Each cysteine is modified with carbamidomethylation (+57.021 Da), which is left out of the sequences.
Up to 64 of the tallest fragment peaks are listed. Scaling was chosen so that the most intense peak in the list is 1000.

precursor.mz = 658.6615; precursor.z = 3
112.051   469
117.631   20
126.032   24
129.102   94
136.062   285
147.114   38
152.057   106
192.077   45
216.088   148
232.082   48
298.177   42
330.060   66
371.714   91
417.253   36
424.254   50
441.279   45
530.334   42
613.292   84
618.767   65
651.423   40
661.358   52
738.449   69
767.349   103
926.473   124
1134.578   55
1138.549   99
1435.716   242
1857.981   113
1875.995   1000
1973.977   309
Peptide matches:
1. KALQPISPDDS(+79.97)PDLGGRK - very likely
Formula: C81H137N24O31P
Calculated mass: 1972.9619 Da
Precursor error: +0.4 ppm
Explained intensity: 41%
What each peak is:
- 1973.977: precursor
- 1435.716: y14-98
- 926.473: y9-98
- 767.349: y14^2
- 1138.549: y11-98
- 129.102: y1-18
- 371.714: y7^2
- 613.292: y12-98^2
- 738.449: b7
- 618.767: y11^2
- 1134.578: b11-98
- 424.254: b4-17
- 441.279: b4
- 298.177: int(PIS)
- 530.334: y5
- 651.423: b6
- 147.114: y1
- 417.253: y4

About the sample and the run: Source organism: Exaiptasia diaphana. The sample: material: whole anemones; extract: TiO2 phosphopeptide enrichment after high pH fractionation. Enzyme used for proteolysis: trypsin. Note that fragments of known charge are reported as if singly charged.